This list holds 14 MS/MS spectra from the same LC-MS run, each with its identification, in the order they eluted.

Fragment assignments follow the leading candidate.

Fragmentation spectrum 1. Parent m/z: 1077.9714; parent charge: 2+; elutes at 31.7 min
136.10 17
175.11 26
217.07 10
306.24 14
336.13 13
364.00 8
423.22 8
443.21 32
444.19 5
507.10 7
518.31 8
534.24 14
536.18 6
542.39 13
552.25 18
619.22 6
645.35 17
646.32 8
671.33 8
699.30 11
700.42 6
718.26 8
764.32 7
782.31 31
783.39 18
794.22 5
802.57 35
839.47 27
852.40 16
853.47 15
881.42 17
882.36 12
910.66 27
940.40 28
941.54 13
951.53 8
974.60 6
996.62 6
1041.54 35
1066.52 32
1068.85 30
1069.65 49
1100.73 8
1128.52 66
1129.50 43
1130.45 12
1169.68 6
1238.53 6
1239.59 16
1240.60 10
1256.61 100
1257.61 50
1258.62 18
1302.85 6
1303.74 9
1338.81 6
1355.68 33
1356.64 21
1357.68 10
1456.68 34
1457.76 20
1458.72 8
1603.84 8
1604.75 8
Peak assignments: y1 +R = 175.11, y2 +M = 306.24, y3 +H = 443.21, y4 +V = 542.39, y5 +C = 645.35, y7 +GH = 839.47, y8 +T = 940.40, y9 +T = 1041.54, y10 +S = 1128.52, y11 +Q = 1256.61, y12 +V = 1355.68, y13 +T = 1456.68, y14 +F = 1603.84, y14(2+) = 802.57, y16(2+) +SE = 910.66, y18(2+) +GD = 996.62, b3 +YGD = 336.13, b4 +S = 423.22, b5 +E = 552.25, b6 +F = 699.30, y6-H2O = 764.32, y11-H2O = 1238.53, y11-NH3 = 1239.59, b5-H2O = 534.24, b8-H2O = 881.42, a6 = 671.33, y6 or b7-H2O = 782.31, precursor-H2O(2+) = 1068.85, y3 iso1 = 444.19, y5 iso1 = 646.32, b6 iso1 = 700.42, b8-H2O iso1 = 882.36, y8 iso1 = 941.54, y10 iso1 = 1129.50, y11-NH3 iso1 = 1240.60, y11 iso1 = 1257.61, y12 iso1 = 1356.64, y13 iso1 = 1457.76, y14 iso1 = 1604.75
Likeliest peptide: YGDSEFTVQSTTGHCVHMR
Conf.: 90%
Observed mass: 2153.928 Da

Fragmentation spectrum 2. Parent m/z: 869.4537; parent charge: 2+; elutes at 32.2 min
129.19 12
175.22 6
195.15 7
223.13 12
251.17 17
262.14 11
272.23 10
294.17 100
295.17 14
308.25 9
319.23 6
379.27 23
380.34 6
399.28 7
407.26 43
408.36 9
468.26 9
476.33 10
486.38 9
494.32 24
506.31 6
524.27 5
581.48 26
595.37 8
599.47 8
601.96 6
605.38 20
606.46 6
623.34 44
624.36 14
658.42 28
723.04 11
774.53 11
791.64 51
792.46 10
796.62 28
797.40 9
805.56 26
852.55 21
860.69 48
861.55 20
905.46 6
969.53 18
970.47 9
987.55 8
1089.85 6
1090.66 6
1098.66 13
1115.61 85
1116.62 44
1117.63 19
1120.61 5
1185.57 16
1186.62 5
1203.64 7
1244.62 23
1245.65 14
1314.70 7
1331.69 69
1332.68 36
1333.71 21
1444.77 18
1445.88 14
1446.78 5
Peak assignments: y2 +DK = 262.14, y6 = 774.53, y7 +M = 905.46, y9 +PL = 1115.61, y10 +E = 1244.62, y11 +S = 1331.69, y12 +L = 1444.77, y12(2+) = 723.04, y13(2+) +H = 791.64, b3 +VGH = 294.17, b4 +L = 407.26, b5 +S = 494.32, b6 +E = 623.34, b14(2+) = 796.62, y4-H2O = 486.38, y9-NH3 = 1098.66, y11-NH3 = 1314.70, b5-H2O = 476.33, b6-H2O = 605.38, a4 = 379.27, a6 = 595.37, a2 or y1-H2O = 129.19, precursor-H2O(2+) = 860.69, b4 iso1 = 408.36, b6-H2O iso1 = 606.46, b6 iso1 = 624.36, y9 iso1 = 1116.62, y10 iso1 = 1245.65, y11 iso1 = 1332.68, y12 iso1 = 1445.88
Likeliest peptide: VGHLSEPLMNRLEDK
Conf.: 99%
Calculated mass: 1736.8880 Da; Precursor error: +2.8 ppm; Observed mass: 1736.893 Da

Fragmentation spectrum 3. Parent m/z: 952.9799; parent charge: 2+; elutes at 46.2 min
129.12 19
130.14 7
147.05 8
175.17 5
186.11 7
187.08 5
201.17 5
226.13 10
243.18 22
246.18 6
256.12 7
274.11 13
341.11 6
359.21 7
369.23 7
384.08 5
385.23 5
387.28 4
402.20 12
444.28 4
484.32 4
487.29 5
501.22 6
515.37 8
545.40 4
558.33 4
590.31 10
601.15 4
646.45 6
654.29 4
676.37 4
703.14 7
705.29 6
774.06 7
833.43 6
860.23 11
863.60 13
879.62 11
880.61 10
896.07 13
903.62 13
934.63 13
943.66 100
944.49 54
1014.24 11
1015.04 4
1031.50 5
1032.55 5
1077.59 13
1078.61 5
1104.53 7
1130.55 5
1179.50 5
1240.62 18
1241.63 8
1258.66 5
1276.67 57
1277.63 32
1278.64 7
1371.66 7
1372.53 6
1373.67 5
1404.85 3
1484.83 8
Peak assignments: y1 +K = 147.05, y6 = 705.29, y7 +Q = 833.43, y9 +AQ = 1032.55, y10 +F = 1179.50, y10(2+) = 590.31, y11 +P = 1276.67, y12 +K = 1404.85, y12(2+) = 703.14, y15(2+) +SIN = 860.23, b3 +ADS = 274.11, b4 +I = 387.28, b5 +N = 501.22, y1-H2O = 129.12, y11-H2O = 1258.66, b3-H2O = 256.12, b4-H2O = 369.23, b5-NH3 = 484.32, precursor-H2O(2+) = 943.66, y11 iso1 = 1277.63
Likeliest peptide: ADSINKPFAQQCQDLVK
Conf.: 90%
Observed mass: 1903.945 Da

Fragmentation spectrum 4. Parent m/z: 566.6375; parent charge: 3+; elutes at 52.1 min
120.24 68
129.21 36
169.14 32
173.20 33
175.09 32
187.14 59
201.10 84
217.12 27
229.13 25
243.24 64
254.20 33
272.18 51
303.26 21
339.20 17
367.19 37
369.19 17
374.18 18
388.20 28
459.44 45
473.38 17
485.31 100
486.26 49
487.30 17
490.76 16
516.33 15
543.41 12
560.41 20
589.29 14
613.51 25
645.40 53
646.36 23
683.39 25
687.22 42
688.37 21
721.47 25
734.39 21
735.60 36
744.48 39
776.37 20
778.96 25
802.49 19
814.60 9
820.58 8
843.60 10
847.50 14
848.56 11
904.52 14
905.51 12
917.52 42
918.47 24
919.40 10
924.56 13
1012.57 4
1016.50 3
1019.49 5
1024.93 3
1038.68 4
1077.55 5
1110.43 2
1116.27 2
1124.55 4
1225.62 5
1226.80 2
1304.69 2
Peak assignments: y1 +R = 175.09, y5 = 560.41, y8 +HVQ = 924.56, y10 +SL = 1124.55, y11 +T = 1225.62, y11(2+) = 613.51, y12(2+) +F = 687.22, y13(2+) +P = 735.60, y13(3+) = 490.76, b2 +VE = 229.13, b4 +PF = 473.38, b7(2+) +TSL = 388.20, b13(2+) = 734.39, y5-NH3 = 543.41, y9-H2O = 1019.49, a2 = 201.10, imm(F) = 120.24, y11 iso1 = 1226.80
Likeliest peptide: VEPFTSLHVQLQSGR
Conf.: 99%
Calculated mass: 1696.8897 Da; Precursor error: +0.6 ppm; Observed mass: 1696.891 Da

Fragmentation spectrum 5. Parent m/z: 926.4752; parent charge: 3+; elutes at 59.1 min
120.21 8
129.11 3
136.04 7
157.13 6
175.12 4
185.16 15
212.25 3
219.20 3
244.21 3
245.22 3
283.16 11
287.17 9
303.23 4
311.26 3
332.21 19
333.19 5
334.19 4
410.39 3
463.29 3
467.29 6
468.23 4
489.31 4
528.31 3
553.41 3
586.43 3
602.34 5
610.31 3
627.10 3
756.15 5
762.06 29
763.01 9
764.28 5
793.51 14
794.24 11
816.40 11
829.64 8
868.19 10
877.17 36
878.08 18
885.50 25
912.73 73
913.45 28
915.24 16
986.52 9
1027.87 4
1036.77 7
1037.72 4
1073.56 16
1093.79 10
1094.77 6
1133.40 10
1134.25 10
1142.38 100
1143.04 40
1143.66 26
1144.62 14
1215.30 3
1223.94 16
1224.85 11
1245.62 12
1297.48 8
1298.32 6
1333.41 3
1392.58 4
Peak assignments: y1 +R = 175.12, y2 +Q = 303.23, y4 +HI = 553.41, y6(2+) +HE = 410.39, y15(2+) = 915.24, y17(2+) +QD = 1036.77, y18(2+) +N = 1093.79, y19(2+) +P = 1142.38, y19(3+) = 762.06, y20(2+) +Y = 1223.94, y21(2+) +F = 1297.48, b2 +LA = 185.16, b3 +F = 332.21, b7-H2O or y20(3+) = 816.40, imm(F) = 120.21, imm(Y) = 136.04
Likeliest peptide: LAFYPNQDGDILRDQVLHEHIQR
Conf.: 90%
Calculated mass: 2776.4045 Da; Precursor error: -0.3 ppm; Observed mass: 2776.404 Da

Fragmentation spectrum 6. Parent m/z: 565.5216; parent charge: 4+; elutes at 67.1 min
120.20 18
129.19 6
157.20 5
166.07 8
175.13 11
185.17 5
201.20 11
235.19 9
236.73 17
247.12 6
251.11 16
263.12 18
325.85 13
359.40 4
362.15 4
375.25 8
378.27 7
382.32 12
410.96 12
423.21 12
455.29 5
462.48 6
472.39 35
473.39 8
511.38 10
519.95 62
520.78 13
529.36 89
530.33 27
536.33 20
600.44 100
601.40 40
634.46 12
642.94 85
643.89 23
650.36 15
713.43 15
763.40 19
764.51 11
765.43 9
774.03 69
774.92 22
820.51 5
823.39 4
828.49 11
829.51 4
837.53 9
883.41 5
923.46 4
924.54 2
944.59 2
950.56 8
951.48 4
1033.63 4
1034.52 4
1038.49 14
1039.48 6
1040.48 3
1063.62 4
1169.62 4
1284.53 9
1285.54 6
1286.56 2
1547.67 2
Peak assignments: y1 +R = 175.13, y3 +SI = 375.25, y4 +P = 472.39, y4(2+) = 236.73, y5 +G = 529.36, y6 +A = 600.44, y7 +I = 713.43, y8 +D = 828.49, b3 +REH = 423.21, b4 +I = 536.33, b5 +N = 650.36, b5(2+) = 325.85, b6 +L = 763.40, b6(2+) = 382.32, b7 +G = 820.51, b7(2+) = 410.96, b8 +C = 923.46, b8(2+) = 462.48, b9 +D = 1038.49, b9(2+) = 519.95, b10 +M = 1169.62, b11 +D = 1284.53, b11(2+) = 642.94, b13(2+) +FD = 774.03, y1-H2O = 157.20, y4-NH3 = 455.29, a1 = 129.19, imm(F) = 120.20, y4 iso1 = 473.39, y5 iso1 = 530.33, y6 iso1 = 601.40, b6 iso1 = 764.51, y8 iso1 = 829.51, b8 iso1 = 924.54, b9 iso1 = 1039.48, b11 iso1 = 1285.54
Likeliest peptide: REHINLGCDMDFDIAGPSIR
Conf.: 90%
Observed mass: 2258.057 Da

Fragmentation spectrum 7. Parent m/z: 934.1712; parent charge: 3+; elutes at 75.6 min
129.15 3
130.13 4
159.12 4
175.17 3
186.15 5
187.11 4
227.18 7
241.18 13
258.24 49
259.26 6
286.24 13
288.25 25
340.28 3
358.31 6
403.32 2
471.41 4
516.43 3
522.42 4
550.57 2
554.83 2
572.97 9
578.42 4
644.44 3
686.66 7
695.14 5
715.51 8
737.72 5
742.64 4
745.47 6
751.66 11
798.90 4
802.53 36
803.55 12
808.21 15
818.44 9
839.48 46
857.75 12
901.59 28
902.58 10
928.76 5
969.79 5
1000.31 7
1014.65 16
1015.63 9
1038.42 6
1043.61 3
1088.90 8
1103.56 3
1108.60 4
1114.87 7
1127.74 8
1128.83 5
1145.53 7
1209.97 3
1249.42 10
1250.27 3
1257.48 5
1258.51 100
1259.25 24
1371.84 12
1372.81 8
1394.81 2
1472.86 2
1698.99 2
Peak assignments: y1 +R = 175.17, y2 +L = 288.25, y3 +D = 403.32, y4 +I = 516.43, y5 +Q = 644.44, y6 +T = 745.47, y7 +G = 802.53, y8 +V = 901.59, y9 +L = 1014.65, y10 +L = 1127.74, y12 +PF = 1371.84, y13 +T = 1472.86, y17(2+) = 969.79, y19(2+) +TH = 1088.90, y21(2+) +EI = 1209.97, y22(2+) +P = 1258.51, y22(3+) = 839.48, b2 +WV = 286.24, b9 = 1103.56, b12(2+) +PKT = 715.51, b17(2+) = 1000.31, b22(2+) = 1257.48, y22-H2O(2+) = 1249.42, a2 = 258.24, y7 iso1 = 803.55, y8 iso1 = 902.58, y9 iso1 = 1015.63, y10 iso1 = 1128.83, y12 iso1 = 1372.81
Likeliest peptide: WVPEITHHCPKTPFLLVGTQIDLR
Conf.: 90%
Observed mass: 2799.492 Da

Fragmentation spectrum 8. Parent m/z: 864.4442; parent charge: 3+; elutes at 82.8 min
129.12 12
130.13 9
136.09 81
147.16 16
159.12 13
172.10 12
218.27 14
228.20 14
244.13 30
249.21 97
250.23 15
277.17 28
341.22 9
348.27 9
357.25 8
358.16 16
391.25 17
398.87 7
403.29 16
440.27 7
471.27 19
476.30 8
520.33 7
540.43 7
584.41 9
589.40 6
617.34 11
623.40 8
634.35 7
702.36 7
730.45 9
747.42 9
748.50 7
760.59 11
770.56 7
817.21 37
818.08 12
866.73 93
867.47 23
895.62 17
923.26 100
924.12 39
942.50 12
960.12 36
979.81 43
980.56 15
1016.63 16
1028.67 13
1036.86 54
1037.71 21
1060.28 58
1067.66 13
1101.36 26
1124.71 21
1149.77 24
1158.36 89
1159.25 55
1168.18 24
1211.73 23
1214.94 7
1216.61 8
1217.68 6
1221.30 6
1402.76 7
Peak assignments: y1 +K = 147.16, y2 +A = 218.27, y4 +NA = 403.29, y10 = 1060.28, y15(2+) = 817.21, y16(2+) +V = 866.73, y17(2+) +I = 923.26, y18(2+) +L = 979.81, y19(2+) +N = 1036.86, y20(2+) +E = 1101.36, y21(2+) +N = 1158.36, y22(2+) +I = 1214.94, b2 +YI = 277.17, b3 +N = 391.25, b4 +E = 520.33, b5 +N = 634.35, b6 +L = 747.42, y1-H2O = 129.12, b5-NH3 = 617.34, b8-NH3 = 942.50, a2 = 249.21, imm(Y) = 136.09
Likeliest peptide: YINENLIVNTDELGRDCLINAAK
Conf.: 90%
Observed mass: 2590.311 Da

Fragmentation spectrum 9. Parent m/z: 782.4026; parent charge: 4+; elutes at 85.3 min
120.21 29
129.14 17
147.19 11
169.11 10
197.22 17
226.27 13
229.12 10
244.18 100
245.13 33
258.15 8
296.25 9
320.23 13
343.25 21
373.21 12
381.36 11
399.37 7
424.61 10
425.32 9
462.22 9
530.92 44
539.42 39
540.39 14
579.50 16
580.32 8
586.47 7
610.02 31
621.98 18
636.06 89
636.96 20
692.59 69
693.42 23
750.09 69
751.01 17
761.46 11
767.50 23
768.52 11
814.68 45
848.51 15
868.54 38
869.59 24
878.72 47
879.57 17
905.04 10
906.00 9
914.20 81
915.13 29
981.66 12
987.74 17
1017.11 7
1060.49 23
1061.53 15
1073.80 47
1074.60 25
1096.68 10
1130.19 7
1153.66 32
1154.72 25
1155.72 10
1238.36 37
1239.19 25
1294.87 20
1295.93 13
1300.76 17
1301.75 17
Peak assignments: y1 +K = 147.19, y2 +P = 244.18, y3 +V = 343.25, y5 +PV = 539.42, y7 +DL = 767.50, y8 +T = 868.54, y9 +L = 981.66, y10 +D = 1096.68, y11 +G = 1153.66, y12 +F = 1300.76, b4 = 399.37, b8 = 761.46, b8(2+) = 381.36, b9 +S = 848.51, b11 +PD = 1060.49, b11(2+) = 530.92, b12(2+) +P = 579.50, b13(2+) +L = 636.06, b14(2+) +L = 692.59, b15(2+) +D = 750.09, b16(2+) +E = 814.68, b17(2+) +Q = 878.72, b18(2+) +A = 914.20, b18(3+) = 610.02, b19(2+) +F = 987.74, b21(2+) +GD = 1073.80, b22(2+) +L = 1130.19, b24(2+) +TD = 1238.36, b25(2+) +L = 1294.87, y2-H2O = 226.27, b18-H2O(2+) = 905.04, a1 or y1-H2O = 129.14, imm(F) = 120.21, y5 iso1 = 540.39, y7 iso1 = 768.52, y8 iso1 = 869.59, b11 iso1 = 1061.53, y11 iso1 = 1154.72, y12 iso1 = 1301.75
Likeliest peptide: RNGAAGPHSPDPLLDEQAFGDLTDLPVVPK
Conf.: 99%
Calculated mass: 3125.5782 Da; Precursor error: +1.0 ppm; Observed mass: 3125.581 Da

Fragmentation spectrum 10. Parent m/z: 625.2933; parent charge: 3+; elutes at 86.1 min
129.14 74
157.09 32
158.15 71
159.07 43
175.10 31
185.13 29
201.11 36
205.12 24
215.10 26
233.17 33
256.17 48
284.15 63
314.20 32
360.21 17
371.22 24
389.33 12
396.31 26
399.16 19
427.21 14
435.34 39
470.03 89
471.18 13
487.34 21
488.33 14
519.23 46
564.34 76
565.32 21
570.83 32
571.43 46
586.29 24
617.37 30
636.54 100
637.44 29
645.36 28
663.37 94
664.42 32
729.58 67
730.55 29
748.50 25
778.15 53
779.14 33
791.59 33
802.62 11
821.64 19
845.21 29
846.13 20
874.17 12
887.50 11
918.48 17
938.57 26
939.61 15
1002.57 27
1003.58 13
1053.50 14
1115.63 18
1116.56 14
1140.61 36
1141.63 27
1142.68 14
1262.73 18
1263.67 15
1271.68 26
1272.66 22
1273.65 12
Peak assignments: y1 +R = 175.10, y3 +FL = 435.34, y4 +E = 564.34, y5 +V = 663.37, y6 +K = 791.59, y6(2+) = 396.31, y7 +F = 938.57, y7(2+) = 470.03, y8 +D = 1053.50, y9 +S = 1140.61, y9(2+) = 570.83, y10 +M = 1271.68, y10(2+) = 636.54, y11(2+) +W = 729.58, y12(2+) +P = 778.15, y12(3+) = 519.23, y13(2+) +S = 821.64, b2 +EC = 233.17, y1-H2O = 157.09, y1-NH3 = 158.15, y5-H2O = 645.36, b2-H2O = 215.10, b4-H2O = 399.16, a2 = 205.12, imm(W) = 159.07, y4 iso1 = 565.32, y5 iso1 = 664.42, y7 iso1 = 939.61, y9 iso1 = 1141.63, y10 iso1 = 1272.66
Likeliest peptide: ECSPWMSDFKVEFLR
Conf.: 90%
Observed mass: 1872.858 Da

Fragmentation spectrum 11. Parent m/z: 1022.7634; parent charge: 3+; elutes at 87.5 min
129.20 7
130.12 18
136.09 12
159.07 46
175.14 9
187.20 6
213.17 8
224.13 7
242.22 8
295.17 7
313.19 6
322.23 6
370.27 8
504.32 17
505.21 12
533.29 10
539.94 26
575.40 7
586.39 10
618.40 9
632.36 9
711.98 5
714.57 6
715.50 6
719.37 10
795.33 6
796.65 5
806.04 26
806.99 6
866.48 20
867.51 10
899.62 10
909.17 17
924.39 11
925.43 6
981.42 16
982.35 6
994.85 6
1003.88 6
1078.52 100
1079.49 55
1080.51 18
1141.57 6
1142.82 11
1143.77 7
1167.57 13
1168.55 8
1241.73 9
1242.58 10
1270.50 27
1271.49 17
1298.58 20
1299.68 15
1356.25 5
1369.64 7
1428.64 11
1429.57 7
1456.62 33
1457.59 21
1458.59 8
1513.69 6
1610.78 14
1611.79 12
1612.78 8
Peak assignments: y1 +R = 175.14, y4 +PTM = 504.32, y5 +N = 618.40, y6 +T = 719.37, y7 +F = 866.48, y9 +PD = 1078.52, y9(2+) = 539.94, y10 +Y = 1241.73, y11 +G = 1298.58, y12 +A = 1369.64, y14 +GS = 1513.69, y15 +P = 1610.78, b3(2+) +TRD = 187.20, b6 +GSD = 632.36, b7 +Y = 795.33, b8 +E = 924.39, b10 +GW = 1167.57, b11 +C = 1270.50, b18(2+) = 994.85, a11 = 1242.58, a12 = 1428.64, y15(2+) or b14(2+) = 806.04, b9 or y8 = 981.42, b12 or y13 = 1456.62, imm(Y) = 136.09, imm(W) = 159.07, y7 iso1 = 867.51, b8 iso1 = 925.43, y9 iso1 = 1079.49, b10 iso1 = 1168.55, b11 iso1 = 1271.49, y11 iso1 = 1299.68, y15 iso1 = 1611.79
Likeliest peptide: TRDGSDYEGWCWPGSAGYPDFTNPTMR
Conf.: 90%
Observed mass: 3065.268 Da

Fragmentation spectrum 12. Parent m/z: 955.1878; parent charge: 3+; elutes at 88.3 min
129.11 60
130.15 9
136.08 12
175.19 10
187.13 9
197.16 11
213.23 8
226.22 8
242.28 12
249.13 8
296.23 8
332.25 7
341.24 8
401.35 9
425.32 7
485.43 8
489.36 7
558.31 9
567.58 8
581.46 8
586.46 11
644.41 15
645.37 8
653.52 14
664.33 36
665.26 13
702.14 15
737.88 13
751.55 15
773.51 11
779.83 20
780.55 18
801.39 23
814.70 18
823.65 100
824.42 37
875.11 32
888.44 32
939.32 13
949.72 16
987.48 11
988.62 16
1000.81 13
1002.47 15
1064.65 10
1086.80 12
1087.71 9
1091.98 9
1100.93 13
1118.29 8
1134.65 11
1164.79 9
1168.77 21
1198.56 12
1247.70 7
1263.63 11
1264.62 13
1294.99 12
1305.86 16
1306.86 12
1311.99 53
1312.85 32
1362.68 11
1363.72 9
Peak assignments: y1 +R = 175.19, y6 = 664.33, y7 +H = 801.39, y7(2+) = 401.35, y8 +S = 888.44, y9 +V = 987.48, y10 +F = 1134.65, y11 +E = 1263.63, y12 +V = 1362.68, y14(2+) +PV = 779.83, y23(2+) = 1311.99, y23(3+) = 875.11, b2 +LK = 242.28, b11 = 1305.86, b12(2+) +P = 702.14, b13(2+) +V = 751.55, b16(2+) +VEF = 939.32, b17(2+) +V = 988.62, b19(2+) +SH = 1100.93, y9-H2O(2+) = 485.43, y6 iso1 = 665.26, b11 iso1 = 1306.86, y12 iso1 = 1363.72
Likeliest peptide: LKPVELRELLNPVVEFVSHPSTTCR
Conf.: 90%
Observed mass: 2862.542 Da

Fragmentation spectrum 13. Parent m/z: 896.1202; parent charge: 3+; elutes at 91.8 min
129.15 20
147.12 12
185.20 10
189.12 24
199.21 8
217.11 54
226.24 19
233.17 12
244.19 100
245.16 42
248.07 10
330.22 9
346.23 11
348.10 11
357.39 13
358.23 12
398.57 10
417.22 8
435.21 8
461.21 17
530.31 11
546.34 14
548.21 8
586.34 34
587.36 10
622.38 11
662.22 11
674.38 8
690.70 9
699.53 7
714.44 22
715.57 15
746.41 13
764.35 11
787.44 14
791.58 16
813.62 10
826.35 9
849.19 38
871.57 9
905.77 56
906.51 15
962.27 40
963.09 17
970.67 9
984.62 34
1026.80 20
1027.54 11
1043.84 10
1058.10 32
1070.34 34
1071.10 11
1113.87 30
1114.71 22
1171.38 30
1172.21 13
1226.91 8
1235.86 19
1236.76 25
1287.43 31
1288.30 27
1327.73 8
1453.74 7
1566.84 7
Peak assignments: y1 +K = 147.12, y2 +P = 244.19, y3 +I = 357.39, y12(2+) = 690.70, y14(2+) +SD = 791.58, y15(2+) +D = 849.19, y16(2+) +L = 905.77, y17(2+) +L = 962.27, y18(2+) +E = 1026.80, y19(2+) +S = 1070.34, y20(2+) +S = 1113.87, y21(2+) +D = 1171.38, y22(2+) +E = 1235.86, y23(2+) +C = 1287.43, b2 +IC = 217.11, b3 +E = 346.23, b4 +D = 461.21, b5 +S = 548.21, b7 +SE = 764.35, b19(2+) = 1043.84, y1-H2O = 129.15, y2-H2O = 226.24, b2-H2O = 199.21, b5-H2O = 530.31, a2 = 189.12, b14(2+) or b7-H2O = 746.41
Likeliest peptide: ICEDSSELLDSDALNRPLNIMIPK
Conf.: 90%
Observed mass: 2685.339 Da

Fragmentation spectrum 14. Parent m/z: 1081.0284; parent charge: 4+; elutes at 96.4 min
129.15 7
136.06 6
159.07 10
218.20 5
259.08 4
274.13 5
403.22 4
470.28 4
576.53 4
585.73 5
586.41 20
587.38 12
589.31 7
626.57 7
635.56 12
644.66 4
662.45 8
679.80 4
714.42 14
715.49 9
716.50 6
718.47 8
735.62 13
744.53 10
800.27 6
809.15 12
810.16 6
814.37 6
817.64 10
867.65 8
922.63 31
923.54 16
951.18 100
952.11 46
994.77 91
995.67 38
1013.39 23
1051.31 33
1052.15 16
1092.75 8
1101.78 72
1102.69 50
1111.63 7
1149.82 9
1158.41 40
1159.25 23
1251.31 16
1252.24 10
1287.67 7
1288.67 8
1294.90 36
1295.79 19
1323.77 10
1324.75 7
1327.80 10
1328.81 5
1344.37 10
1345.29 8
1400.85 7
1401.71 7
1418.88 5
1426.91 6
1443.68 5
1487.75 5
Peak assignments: y2 +AK = 218.20, y5 +NQE = 589.31, y6 +E = 718.47, y17(2+) = 922.63, y18(2+) +G = 951.18, y19(2+) +S = 994.77, y20(2+) +L = 1051.31, y21(2+) +T = 1101.78, y22(2+) +L = 1158.41, y23(2+) +W = 1251.31, y24(2+) +S = 1294.90, y25(2+) +V = 1344.37, b2 +EE = 259.08, b7 = 814.37, b12 = 1287.67, b13 +L = 1400.85, b14 +S = 1487.75, b14(2+) = 744.53, b16(2+) +FV = 867.65, y1-H2O = 129.15, y21-H2O(2+) = 1092.75, imm(W) = 159.07, b13 iso1 = 1401.71
Likeliest peptide: EETPSNRGESTVLSFVSWLTLSGPEQSSVRGPSTENQEAK
Conf.: 90%
Calculated mass: 4320.0782 Da; Precursor error: +1.5 ppm; Observed mass: 4320.084 Da

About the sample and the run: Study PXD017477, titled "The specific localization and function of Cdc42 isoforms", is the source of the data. The sample analysed here came from Homo sapiens. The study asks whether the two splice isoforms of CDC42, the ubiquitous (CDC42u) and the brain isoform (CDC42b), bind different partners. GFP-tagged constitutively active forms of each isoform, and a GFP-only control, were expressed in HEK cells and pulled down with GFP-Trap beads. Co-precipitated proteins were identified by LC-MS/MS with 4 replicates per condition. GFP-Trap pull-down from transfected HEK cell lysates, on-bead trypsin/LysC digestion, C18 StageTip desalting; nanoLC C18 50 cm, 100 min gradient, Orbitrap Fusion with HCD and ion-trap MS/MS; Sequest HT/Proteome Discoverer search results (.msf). Experimental condition: strain: HEK; material: cell lysate; extract: GFP-Trap immunoprecipitation, on-bead trypsin/LysC digest; time: 2 days after transfection. Protein cleavage by trypsin. Spectra were recorded on Orbitrap Fusion using HCD fragmentation. Expect fragment mass errors of up to 0.5 m/z.